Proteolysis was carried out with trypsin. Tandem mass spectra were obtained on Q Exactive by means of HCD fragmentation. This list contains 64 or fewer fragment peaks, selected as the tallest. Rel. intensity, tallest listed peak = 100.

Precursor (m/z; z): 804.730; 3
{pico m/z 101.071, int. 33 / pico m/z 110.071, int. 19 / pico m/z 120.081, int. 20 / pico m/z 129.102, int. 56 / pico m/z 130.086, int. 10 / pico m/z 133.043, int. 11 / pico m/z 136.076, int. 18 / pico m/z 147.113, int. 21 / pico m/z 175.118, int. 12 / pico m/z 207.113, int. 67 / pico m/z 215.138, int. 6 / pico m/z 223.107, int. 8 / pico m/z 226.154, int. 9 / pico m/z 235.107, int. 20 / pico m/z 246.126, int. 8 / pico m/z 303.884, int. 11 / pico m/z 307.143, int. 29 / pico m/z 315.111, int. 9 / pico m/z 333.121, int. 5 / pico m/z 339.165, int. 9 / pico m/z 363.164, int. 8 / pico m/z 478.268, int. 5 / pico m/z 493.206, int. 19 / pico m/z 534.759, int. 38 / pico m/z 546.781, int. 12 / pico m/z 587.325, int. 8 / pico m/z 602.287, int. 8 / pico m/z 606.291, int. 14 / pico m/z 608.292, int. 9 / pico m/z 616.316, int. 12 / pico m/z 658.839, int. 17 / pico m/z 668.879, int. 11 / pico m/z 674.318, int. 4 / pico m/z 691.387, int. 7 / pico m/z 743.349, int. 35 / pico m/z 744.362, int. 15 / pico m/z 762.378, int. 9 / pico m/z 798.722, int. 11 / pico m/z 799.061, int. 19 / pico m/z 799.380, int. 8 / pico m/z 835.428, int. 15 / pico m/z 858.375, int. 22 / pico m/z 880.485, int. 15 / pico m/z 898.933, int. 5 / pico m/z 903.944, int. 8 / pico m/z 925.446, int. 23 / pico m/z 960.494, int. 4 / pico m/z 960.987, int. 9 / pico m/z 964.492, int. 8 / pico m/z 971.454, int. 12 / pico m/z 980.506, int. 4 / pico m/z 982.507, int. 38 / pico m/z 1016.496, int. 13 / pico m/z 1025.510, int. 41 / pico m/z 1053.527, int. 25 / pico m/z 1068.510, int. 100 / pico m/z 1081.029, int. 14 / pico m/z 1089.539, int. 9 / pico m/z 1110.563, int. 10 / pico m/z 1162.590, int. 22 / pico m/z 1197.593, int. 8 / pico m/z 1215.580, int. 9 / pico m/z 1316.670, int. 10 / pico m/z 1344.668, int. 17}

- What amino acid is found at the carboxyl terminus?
  K, lysine.

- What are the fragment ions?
  y1 +K: 147.113
y2 +C[Carbamidomethyl]: 307.143
y4 +GE: 493.206
y5 +L: 606.291
y6 +H: 743.349
y7 +D: 858.375
y8 +L: 971.454
y9 +P: 1068.510
y9++: 534.759
y10 +F: 1215.580
y10++: 608.292
y13++ +KGS: 744.362
y16++ +PPD: 898.933
y18++ +PR: 1025.510
y19++ +Q: 1089.539
b2 +SF: 235.107
b3 +Q: 363.164
b5 +PR: 616.316
b8 +PPD: 925.446
b10 +KG: 1110.563
b11 +S: 1197.593
b12 +F: 1344.668
b16++: 903.944
b17++ +L: 960.494
y1-H2O: 129.102
y1-NH3: 130.086
y18-H2O++: 1016.496
y19-NH3++: 1081.029
b10-H2O++: 546.781
a2: 207.113
a12: 1316.670
prec-H2O+++: 798.722
prec-NH3+++: 799.061
int. PRPPDK: 691.387
imm Q: 101.071
imm H: 110.071
imm F: 120.081
imm C(cam): 133.043
b17++ 13C: 960.987

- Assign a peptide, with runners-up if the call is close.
  SFQPRPPDKGSFPLDHLGEC[Carbamidomethyl]K
Probability: 0.99

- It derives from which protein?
  Cytochrome c oxidase assembly protein COX19 (COX19, Q49B96), residues 11 to 31.

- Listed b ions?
  b2, b3, b5, b8, b10, b11, b12, b16 and b17.